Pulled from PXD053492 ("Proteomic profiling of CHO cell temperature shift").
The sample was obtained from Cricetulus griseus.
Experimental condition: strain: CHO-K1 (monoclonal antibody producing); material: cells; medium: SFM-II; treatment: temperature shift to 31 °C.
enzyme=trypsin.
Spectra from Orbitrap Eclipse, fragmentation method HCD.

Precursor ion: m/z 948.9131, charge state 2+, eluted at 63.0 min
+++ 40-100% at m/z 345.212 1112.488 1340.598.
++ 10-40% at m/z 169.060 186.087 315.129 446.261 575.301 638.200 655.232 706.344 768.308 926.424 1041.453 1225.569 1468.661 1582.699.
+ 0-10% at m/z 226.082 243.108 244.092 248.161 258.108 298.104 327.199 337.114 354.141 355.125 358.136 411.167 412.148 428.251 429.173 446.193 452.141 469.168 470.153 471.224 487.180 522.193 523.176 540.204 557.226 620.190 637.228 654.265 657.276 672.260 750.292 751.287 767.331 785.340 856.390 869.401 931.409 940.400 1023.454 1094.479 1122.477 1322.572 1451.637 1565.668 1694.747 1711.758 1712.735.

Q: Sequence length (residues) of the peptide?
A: 17 residues long.

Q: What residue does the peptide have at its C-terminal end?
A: Lysine, written K.

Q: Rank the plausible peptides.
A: GQENQDIADGYMETPTK (99%)

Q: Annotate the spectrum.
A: 169.060 [b2-NH3+]; 186.087 [b2+]; 226.082 [int EN-H2O]; 243.108 [int NQ]; 244.092 [int EN]; 248.161 [y2+]; 258.108 [int QE]; 298.104 [b3-NH3+]; 315.129 [b3+]; 327.199 [y3-H2O+]; 345.212 [y3+]; 358.136 [int NQD]; 411.167 [b4-H2O+]; 412.148 [b4-NH3+]; 428.251 [y4-H2O+]; 429.173 [b4+]; 446.261 [y4+]; 487.180 [int ENQD]; 540.204 [b5-NH3+]; 557.226 [b5+]; 575.301 [y5+]; 655.232 [b6-NH3+]; 672.260 [b6+]; 706.344 [y6+]; 767.331 [b7-H2O+]; 768.308 [b7-NH3+]; 785.340 [b7+]; 856.390 [b8+]; 869.401 [y7+]; 926.424 [y8+]; 940.400 [parent-NH3++]; 1023.454 [y9-H2O+]; 1041.453 [y9+]; 1094.479 [y10-H2O+]; 1112.488 [y10+]; 1225.569 [y11+]; 1322.572 [y12-H2O+]; 1340.598 [y12+]; 1451.637 [y13-NH3+]; 1468.661 [y13+]; 1565.668 [y14-NH3+]; 1582.699 [y14+]; 1711.758 [y15+]

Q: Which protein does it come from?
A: Protein AHNAK2 isoform X2 (Ahnak2, A0A9J7FZR3), residues 213 to 229 (shared; other genes: 1).

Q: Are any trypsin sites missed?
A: No missed cleavages.

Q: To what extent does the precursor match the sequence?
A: Expected m/z 948.9176; deviation -4.8 ppm.

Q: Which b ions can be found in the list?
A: b2, b3, b4, b5, b6, b7 and b8.